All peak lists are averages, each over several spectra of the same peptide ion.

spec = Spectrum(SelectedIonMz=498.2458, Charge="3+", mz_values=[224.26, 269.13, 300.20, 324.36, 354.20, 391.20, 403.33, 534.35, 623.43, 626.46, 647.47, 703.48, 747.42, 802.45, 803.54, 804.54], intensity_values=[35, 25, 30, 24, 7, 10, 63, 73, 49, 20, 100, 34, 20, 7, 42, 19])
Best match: IEGC[Carbamidomethyl]DDGVIMHL[Label:13C(6)]K, 99%
Taxon: Escherichia coli | Residues the ladder does not order: I1-G3, C4-D6, H11-K13
Marked peaks:
300.20: b3
324.36: y5^2
403.33: y3
534.35: y4
647.47: y5
747.42: b7
803.54: y7
804.54: y7 iso1

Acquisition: Biological source: Escherichia coli. The experiment used HCD for fragmentation. Fragment m/z values are accurate only to about 0.5.